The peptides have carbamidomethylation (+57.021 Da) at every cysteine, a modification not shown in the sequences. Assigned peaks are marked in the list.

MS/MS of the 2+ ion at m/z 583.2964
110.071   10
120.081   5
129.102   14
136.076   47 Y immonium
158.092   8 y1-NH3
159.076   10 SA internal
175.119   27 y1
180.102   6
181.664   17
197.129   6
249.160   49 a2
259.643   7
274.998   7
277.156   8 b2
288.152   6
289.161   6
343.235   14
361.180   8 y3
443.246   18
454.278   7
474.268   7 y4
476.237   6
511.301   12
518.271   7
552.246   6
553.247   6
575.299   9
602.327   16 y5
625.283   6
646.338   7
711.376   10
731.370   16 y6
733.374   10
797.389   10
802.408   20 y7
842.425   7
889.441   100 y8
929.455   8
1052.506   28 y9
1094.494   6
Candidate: IYSAEQLADR
P(correct): 99%
Modifications: none
Elemental formula: C50H80N14O18
Calculated monoisotopic mass: 1164.5775 Da
Mass error: +0.6 ppm
Matched intensity: 59%
Cleavages seen: 8 of 9
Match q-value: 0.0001
Source protein: Possible D-3-phosphoglycerate dehydrogenase SerA2 (Phosphoglycerate dehydrogenase) (PGDH) (serA2, I6WZ71)
Residues: 40-49
Protein's organism: Mycobacterium tuberculosis
Observed mass: 1164.578 Da
Order not fixed by the main ion series: A8-D9

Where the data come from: The specimen is from Mycobacterium tuberculosis H37Rv. Digestion was done with trypsin. Acquisition was done on Orbitrap Eclipse.